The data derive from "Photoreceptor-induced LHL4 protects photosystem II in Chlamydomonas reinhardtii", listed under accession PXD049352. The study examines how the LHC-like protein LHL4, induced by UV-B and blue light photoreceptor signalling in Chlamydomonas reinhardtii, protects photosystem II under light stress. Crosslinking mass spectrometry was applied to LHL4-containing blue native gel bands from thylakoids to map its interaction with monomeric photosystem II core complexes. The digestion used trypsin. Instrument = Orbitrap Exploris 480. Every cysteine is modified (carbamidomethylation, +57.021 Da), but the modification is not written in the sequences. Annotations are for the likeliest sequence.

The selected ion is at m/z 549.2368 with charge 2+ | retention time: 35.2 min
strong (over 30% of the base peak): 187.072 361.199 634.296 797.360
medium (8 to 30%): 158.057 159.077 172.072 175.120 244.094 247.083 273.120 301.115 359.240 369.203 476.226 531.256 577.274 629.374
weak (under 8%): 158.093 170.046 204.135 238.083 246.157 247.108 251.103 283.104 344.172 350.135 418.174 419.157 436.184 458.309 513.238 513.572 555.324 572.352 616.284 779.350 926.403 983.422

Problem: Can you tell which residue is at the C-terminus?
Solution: Arginine (R)

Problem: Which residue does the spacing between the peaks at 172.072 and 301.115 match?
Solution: A difference of 129.043 is observed; it matches glutamate (E), residue mass 129.043.

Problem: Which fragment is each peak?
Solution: 158.09 -> y1-NH3+, 159.08 -> internal-GT, 172.07 -> b3+, 175.12 -> y1+, 187.07 -> internal-GE, 244.09 -> internal-GGE, 273.12 -> a4+, 283.10 -> b4-H2O+, 301.12 -> b4+, 344.17 -> y2-NH3+, 350.14 -> internal-GEY, 361.20 -> y2+, 476.23 -> y3+, 577.27 -> y4+, 616.28 -> y5-H2O+, 634.30 -> y5+, 779.35 -> y6-H2O+, 797.36 -> y6+, 926.40 -> y7+, 983.42 -> y8+

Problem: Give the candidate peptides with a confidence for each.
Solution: GGGEYGTDWR 0.99

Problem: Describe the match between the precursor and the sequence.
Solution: Theory gives m/z 549.2360; the error is then +1.5 ppm.